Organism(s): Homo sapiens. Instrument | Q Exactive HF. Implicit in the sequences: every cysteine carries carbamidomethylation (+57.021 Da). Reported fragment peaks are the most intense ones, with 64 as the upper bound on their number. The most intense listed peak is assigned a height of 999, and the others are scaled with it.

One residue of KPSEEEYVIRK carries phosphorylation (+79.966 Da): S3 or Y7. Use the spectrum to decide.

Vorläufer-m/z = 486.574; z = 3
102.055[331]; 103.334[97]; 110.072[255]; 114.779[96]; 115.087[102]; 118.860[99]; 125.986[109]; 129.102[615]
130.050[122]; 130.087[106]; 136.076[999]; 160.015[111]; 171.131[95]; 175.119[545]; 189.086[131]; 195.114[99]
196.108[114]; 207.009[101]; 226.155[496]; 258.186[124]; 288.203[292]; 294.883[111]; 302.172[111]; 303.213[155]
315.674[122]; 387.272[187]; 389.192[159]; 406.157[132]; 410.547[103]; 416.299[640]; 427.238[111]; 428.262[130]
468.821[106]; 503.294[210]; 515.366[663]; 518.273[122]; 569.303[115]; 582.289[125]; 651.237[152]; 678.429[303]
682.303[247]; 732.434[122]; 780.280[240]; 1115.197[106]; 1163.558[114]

Modified at S3: KPS(+79.97)EEEYVIRK. When tested against b5 at 651.237, y5 at 678.429 and b6 at 780.280, the placement at S3 holds and the placement at Y7 does not.

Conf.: 0.99
Fragment annotation: 303.213 [y2]; 416.299 [y3]; 515.366 [y4]; 258.186 [y4^2]; 678.429 [y5]; 226.155 [b2]; 651.237 [b5]; 780.280 [b6]; 129.102 [y1-H2O]; 130.087 [y1-NH3]; 682.303 [b6-H3PO4]; 102.055 [Imm-E]; 136.076 [Imm-Y]